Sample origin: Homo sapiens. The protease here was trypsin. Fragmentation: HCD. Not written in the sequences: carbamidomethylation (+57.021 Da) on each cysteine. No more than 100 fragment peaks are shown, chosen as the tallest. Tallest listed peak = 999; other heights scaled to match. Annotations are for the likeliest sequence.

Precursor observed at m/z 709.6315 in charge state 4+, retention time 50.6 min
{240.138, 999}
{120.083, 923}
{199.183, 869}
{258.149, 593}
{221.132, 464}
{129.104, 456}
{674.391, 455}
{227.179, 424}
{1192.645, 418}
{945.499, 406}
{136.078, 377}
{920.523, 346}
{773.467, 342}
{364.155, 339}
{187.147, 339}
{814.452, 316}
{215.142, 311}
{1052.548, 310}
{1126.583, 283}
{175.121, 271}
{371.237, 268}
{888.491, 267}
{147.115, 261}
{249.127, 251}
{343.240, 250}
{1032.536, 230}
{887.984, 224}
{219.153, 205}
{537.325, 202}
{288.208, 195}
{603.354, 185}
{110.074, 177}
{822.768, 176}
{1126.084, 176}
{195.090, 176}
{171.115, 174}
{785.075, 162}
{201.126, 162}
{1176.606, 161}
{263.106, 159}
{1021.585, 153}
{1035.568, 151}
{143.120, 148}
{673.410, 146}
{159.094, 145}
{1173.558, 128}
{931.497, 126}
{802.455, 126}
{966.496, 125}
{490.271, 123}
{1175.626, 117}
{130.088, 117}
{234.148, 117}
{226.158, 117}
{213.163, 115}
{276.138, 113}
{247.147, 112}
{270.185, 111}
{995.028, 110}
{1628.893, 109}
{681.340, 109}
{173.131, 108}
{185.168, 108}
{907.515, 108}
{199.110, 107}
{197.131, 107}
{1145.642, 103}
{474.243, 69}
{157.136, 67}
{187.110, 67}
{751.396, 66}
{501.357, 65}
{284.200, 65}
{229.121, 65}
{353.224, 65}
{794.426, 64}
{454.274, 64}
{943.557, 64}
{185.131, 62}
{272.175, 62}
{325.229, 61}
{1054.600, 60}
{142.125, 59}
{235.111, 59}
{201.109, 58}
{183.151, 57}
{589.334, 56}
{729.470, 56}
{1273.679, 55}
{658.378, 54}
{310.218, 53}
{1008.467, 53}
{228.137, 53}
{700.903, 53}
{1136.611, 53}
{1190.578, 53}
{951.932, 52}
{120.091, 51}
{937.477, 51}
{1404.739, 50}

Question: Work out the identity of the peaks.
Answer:
147.115: y1 +K
673.410: y6
802.455: y7 +E
931.497: y8 +E
1145.642: y10 +LT
814.452: y14^2
887.984: y15^2 +F
945.499: y16^2 +D
995.028: y17^2 +V
1052.548: y18^2 +D
1126.084: y19^2 +F
1176.606: y20^2 +T
258.149: b3 +GSL
371.237: b4 +I
129.104: y1-H2O
130.088: y1-NH3
240.138: b3-H2O
353.224: b4-H2O
343.240: a4
364.155: int. TFD
120.083: F immonium
888.491: y15^2 13C
1126.583: y19^2 13C

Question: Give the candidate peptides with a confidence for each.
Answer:
#1 GSLIITFDVDFPKEQLTEEAREGIK (confident, 99%)

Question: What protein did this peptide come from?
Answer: DnaJ homolog subfamily B member 11 (DNAJB11, Q9UBS4), residues 316 to 340.

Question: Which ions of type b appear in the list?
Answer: b3 and b4.

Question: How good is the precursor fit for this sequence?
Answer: m/z (calc) = 709.6248; error = +9.4 ppm.